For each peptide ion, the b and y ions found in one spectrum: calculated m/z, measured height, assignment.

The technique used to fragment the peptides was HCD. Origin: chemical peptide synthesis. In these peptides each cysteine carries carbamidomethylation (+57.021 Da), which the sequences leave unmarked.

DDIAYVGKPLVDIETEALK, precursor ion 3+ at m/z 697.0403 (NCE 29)
147.113 183 y1
231.061 269 b2
260.197 107 y2
331.234 75 y3
344.145 719 b3
415.182 483 b4
460.277 32 y4
561.324 150 y5
578.246 215 b5
614.345 387 y11 2+
677.314 86 b6
678.393 204 y12 2+
690.367 322 y6
706.903 537 y13 2+
756.438 687 y14 2+
803.451 172 y7
837.969 945 y15 2+
873.488 999 y16 2+
918.478 365 y8
930.030 258 y17 2+
1017.546 172 y9
1072.567 43 b10
1130.630 54 y10
1227.683 709 y11
1286.663 43 b12

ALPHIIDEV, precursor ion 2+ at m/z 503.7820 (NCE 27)
118.086 709 y1
185.128 480 b2
247.129 70 y2
362.156 90 y3
380.721 30 b7 2+
411.721 60 y7 2+
419.240 130 b4
445.243 70 b8 2+
475.240 20 y4
532.324 330 b5
588.324 30 y5
645.408 310 b6
725.383 30 y6
760.435 460 b7
822.436 949 y7
889.478 999 b8

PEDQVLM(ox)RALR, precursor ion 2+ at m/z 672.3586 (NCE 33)
175.119 922 y1
227.103 292 b2
288.203 61 y2
342.130 261 b3
359.240 184 y3
470.188 277 b4
501.797 999 y8 2+
515.341 46 y4
528.761 61 b9 2+
559.311 369 y9 2+
569.257 200 b5
585.303 15 b10 2+
623.832 46 y10 2+
682.341 61 b6
775.461 15 y6
1169.598 92 b10

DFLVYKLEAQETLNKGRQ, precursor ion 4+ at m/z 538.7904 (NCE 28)
147.076 140 y1
263.103 290 b2
301.672 10 y5 2+
360.199 30 y3
376.187 100 b3
408.738 40 y7 2+
473.259 40 y8 2+
475.255 30 b4
488.294 20 y4
505.614 120 y13 3+
537.289 40 y9 2+
559.969 500 y14 3+
572.807 90 y10 2+
592.992 629 y15 3+
602.337 50 y5
630.686 999 y16 3+
637.328 130 y11 2+
638.318 30 b5
669.362 30 b17 3+
693.870 300 y12 2+
715.421 20 y6
757.918 120 y13 2+
816.469 20 y7
839.450 140 y14 2+
945.511 10 y8

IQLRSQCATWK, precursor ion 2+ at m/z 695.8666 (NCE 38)
147.113 999 y1
242.150 511 b2
333.192 790 y2
434.240 93 y3
443.732 70 b7 2+
505.277 70 y4
511.335 209 b4
598.367 70 b5
726.426 116 b6
886.456 209 b7
957.493 302 b8
1058.541 767 b9
1149.583 70 y9

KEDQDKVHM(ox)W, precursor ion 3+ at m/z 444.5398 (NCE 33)
187.090 41 b3 2+
205.097 712 y1
258.145 96 b2
352.133 849 y2
358.681 68 y5 2+
373.172 397 b3
489.191 383 y3
490.743 999 b8 2+
501.230 110 b4
537.737 192 y8 2+
564.261 192 b9 2+
588.260 328 y4
602.259 301 y9 2+
616.257 356 b5
716.355 137 y5
744.352 96 b6
831.382 137 y6
843.421 96 b7

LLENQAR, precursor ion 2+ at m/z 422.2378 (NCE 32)
175.119 190 y1
227.175 130 b2
246.156 40 y2
374.215 50 y3
488.258 330 y4
617.300 999 y5
730.384 320 y6

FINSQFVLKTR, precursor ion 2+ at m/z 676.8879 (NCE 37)
175.119 370 y1
261.160 320 b2
276.167 200 y2
375.203 150 b3
382.245 20 y6 2+
404.262 220 y3
446.274 10 y7 2+
462.235 80 b4
489.790 60 y8 2+
517.346 390 y4
546.812 80 y9 2+
590.293 20 b5
603.354 20 y10 2+
616.414 400 y5
737.362 10 b6
763.482 669 y6
891.541 290 y7
978.573 500 y8
1092.616 999 y9
1205.700 40 y10

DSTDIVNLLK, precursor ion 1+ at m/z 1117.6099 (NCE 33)
147.113 70 y1
203.066 100 b2
260.197 150 y2
304.114 100 b3
373.281 200 y3
419.141 999 b4
487.324 639 y4
532.225 779 b5
586.392 380 y5
631.293 420 b6
699.476 200 y6
745.336 360 b7
814.503 40 y7
858.420 589 b8
915.551 30 y8
971.504 50 b9
1002.583 100 y9

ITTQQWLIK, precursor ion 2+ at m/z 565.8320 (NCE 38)
147.113 999 y1
215.139 250 b2
260.197 470 y2
373.281 220 y3
559.360 260 y4
687.419 280 y5
758.383 110 b6
815.477 140 y6
871.467 80 b7
916.525 300 y7
1017.573 130 y8

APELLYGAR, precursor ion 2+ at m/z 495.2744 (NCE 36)
169.097 280 b2
175.119 180 y1
246.156 20 y2
298.140 270 b3
303.178 220 y3
411.224 70 b4
459.756 150 y8 2+
466.241 699 y4
579.325 829 y5
692.409 999 y6
821.452 959 y7
918.504 110 y8